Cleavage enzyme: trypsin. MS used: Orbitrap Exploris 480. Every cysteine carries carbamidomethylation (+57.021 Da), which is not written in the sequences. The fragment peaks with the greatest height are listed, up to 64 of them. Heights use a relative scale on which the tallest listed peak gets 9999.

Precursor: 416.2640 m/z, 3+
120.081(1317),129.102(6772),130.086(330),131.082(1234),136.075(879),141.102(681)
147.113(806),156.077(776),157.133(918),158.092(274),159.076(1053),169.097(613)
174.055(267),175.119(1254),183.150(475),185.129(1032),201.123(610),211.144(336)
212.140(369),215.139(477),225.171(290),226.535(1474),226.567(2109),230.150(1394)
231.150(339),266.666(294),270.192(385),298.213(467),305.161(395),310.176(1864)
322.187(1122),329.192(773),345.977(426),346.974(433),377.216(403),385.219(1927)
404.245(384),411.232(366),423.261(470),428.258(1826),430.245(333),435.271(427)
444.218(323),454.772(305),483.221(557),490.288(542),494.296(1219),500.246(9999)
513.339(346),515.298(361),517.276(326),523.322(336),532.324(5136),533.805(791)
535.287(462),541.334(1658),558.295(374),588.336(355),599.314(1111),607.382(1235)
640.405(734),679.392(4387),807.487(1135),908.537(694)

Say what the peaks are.
y1	147.113
y2	310.176
y3	423.261
y4	494.296
y5	607.382
b5	541.334
b6	640.405
y1-H2O	129.102
y1-NH3	130.086
b3-H2O++	141.102
b5-H2O	523.322
a5	513.339
Y immonium	136.075

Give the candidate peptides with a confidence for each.
KAVEIVLAIYK
Chance of being right: 0.99
Could also be: -

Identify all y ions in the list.
y1, y2, y3, y4 and y5.

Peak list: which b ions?
b5 and b6.

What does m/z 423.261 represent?
Ion: y3. m/z: 423.261. Corresponds to the last 3 residues (IYK), charge 1+.